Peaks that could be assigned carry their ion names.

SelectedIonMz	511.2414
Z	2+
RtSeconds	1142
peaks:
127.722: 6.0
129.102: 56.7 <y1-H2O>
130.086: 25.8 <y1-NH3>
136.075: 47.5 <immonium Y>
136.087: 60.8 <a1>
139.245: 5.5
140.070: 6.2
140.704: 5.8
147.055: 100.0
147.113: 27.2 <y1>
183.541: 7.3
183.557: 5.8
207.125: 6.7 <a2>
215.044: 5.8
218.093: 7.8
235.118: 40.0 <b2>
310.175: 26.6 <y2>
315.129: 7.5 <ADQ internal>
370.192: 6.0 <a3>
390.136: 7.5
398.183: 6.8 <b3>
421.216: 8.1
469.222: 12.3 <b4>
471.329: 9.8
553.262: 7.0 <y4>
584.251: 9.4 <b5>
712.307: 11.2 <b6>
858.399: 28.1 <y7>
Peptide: (+26)-HAYADQYK (confidence 0.85); else anything else (confidence 0.15)
Theoretical neutral mass: 1020.4665 Da
Mass error: +1.7 ppm
Bond coverage: 7 of 7
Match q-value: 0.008
Protein match: Isocitrate dehydrogenase [NADP] (PF3D7_1345700, Q8I6T2)
Observed mass: 1020.468 Da

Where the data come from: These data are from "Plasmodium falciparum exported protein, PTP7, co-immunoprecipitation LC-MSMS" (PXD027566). This one is from Plasmodium falciparum 3D7. Trophozoite-infected RBCs lysed in 1% Triton X-100; GFP-Trap pull-down; on-bead elution with formic acid/trifluoroethanol, TCEP reduction, trypsin digestion; ESI LC-MS/MS on Q Exactive HF. The sample: material: infected red blood cells, mid-trophozoite stage; genotype: PTP7-GFP endogenous tag; treatment: GFP-Trap pull-down of PTP7-GFP; time: mid-trophozoite stage; medium: RPMI 1640 with human serum and AlbuMAX II, human red blood cells; extract: co-immunoprecipitation eluate (GFP-Trap). Digestion enzyme: trypsin. Acquired on Q Exactive HF.